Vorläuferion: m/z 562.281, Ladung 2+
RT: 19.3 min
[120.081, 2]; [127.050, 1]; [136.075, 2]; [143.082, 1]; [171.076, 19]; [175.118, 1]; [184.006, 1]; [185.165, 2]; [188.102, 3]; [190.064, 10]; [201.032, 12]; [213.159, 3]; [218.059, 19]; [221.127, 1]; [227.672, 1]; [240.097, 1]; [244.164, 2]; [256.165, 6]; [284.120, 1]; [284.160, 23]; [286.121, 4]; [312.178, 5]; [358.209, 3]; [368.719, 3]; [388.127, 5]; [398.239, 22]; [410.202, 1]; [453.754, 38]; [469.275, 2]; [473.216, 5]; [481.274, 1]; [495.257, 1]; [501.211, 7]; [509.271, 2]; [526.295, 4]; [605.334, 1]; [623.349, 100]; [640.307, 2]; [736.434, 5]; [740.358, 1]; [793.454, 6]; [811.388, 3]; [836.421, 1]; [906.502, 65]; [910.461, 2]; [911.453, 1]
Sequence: GC(cam)P(ox)GLPGAPGPK
Confidence: highly likely
Elemental formula: C48H78N14O15S | Matched intensity: 85% | Bond coverage: 8 of 11 | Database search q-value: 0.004 | Measured neutral mass: 1122.547 Da | Residues the ladder does not order: G1-C2, P9-G10, P11-K12
Fragment assignments: [(143.082, "internal P(ox)G-28"), (171.076, "internal P(ox)G"), (190.064, "a2"), (218.059, "b2"), (244.164, "y2"), (284.160, "y3-17"), (312.178, "y7^2"), (368.719, "y8^2"), (388.127, "b4"), (398.239, "y4"), (453.754, "y10^2"), (469.275, "y5"), (473.216, "a5"), (501.211, "b5"), (509.271, "y6-17"), (526.295, "y6"), (623.349, "y7"), (736.434, "y8"), (793.454, "y9"), (906.502, "y10")]

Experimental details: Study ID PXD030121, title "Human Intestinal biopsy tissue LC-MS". Material from Homo sapiens was analysed. The proteins underwent trypsin digestion. Spectra were acquired by HCD fragmentation; the instrument was Orbitrap Exploris 480.